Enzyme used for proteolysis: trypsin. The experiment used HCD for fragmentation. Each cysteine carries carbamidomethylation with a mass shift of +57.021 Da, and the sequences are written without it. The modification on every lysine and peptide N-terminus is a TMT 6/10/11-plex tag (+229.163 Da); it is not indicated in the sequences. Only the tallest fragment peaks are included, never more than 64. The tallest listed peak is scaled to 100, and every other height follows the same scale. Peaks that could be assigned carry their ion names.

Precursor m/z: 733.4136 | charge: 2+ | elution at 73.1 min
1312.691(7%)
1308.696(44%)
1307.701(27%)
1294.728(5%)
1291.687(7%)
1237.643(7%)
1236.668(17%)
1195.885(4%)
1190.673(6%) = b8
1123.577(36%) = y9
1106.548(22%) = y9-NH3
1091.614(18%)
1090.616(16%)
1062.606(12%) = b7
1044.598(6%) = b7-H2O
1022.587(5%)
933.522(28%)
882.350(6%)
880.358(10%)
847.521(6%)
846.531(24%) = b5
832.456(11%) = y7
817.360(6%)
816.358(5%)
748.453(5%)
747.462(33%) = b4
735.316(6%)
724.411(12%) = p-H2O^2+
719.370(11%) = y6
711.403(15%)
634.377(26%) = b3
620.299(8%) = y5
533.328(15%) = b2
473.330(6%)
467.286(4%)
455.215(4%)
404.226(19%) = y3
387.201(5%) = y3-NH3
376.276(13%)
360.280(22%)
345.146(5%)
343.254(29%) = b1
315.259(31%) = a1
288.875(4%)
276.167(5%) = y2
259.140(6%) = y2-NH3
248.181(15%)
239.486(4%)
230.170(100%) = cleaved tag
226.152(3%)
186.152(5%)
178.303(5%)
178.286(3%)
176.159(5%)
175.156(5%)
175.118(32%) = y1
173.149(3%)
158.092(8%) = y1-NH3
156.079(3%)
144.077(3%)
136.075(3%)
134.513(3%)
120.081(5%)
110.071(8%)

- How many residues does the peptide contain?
  Number of residues: 10.

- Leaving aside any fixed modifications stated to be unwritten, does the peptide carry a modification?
  Yes, the peptide is modified: oxidation to kynurenine on W2.

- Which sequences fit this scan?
  - LW(+3.99)TLVSEQTR (confidence 90%)